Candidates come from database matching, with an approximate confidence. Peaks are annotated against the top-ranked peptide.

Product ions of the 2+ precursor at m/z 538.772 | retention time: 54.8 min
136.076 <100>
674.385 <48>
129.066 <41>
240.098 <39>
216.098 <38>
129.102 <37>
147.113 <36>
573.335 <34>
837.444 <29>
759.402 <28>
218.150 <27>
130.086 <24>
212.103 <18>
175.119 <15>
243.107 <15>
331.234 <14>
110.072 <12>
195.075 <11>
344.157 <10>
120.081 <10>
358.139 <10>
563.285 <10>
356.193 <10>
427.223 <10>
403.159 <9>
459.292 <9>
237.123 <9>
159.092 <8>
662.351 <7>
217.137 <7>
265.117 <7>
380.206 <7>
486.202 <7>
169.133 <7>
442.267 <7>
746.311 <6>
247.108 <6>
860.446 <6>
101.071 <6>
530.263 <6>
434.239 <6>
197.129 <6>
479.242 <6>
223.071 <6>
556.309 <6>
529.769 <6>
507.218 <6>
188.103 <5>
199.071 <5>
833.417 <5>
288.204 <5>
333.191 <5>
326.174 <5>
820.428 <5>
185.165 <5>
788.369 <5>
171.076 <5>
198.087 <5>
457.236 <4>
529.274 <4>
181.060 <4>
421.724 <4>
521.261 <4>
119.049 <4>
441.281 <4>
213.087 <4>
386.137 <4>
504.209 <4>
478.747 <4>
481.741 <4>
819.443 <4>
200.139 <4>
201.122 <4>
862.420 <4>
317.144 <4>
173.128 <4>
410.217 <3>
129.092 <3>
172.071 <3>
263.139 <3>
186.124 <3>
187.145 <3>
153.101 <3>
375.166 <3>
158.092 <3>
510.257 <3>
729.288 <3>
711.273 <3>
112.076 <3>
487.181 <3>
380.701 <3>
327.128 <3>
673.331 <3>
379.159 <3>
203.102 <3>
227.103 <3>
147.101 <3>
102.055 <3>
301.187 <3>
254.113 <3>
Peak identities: {"imm. Q": 101.071, "y1-H2O": 129.102, "y1-NH3": 130.086, "imm. Y": 136.076, "y1": 147.113, "int TN-CO": 188.103, "int TN-H2O": 198.087, "y2-H2O": 200.139, "y2-NH3": 201.122, "a2": 212.103, "int TN": 216.098, "y2": 218.150, "b2-NH3": 223.071, "int YT-CO": 237.123, "b2": 240.098, "int NQ": 243.107, "int YT-H2O": 247.108, "int YT": 265.117, "y3": 331.234, "int TNQ": 344.157, "int NQL": 356.193, "a3": 375.166, "int YTN": 379.159, "b3-NH3": 386.137, "b3": 403.159, "y7-H2O++": 410.217, "y4-H2O": 441.281, "y4-NH3": 442.267, "y4": 459.292, "b4-H2O": 486.202, "b4-NH3": 487.181, "b4": 504.209, "int QYTN": 507.218, "prec-H2O++": 529.769, "prec-NH3++": 530.263, "y5-NH3": 556.309, "y5": 573.335, "y6": 674.385, "b6-NH3": 729.288, "b6": 746.311, "y7-H2O": 819.443, "y7": 837.444}
Rank 1: (-17.03)-QQYTNQLAK - 99%
Formula: C47H73N13O16
Calculated mass: 1075.5298 Da
Intensity explained: 64%
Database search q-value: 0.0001
Organism: Mus musculus
Precursor neutral mass: 1075.529 Da

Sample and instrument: The sample was taken from Mus musculus. Sample details: genotype: wild type; material: intestine; extract: integral membrane fraction (carbonate-extracted); time: adult. Digestion: trypsin.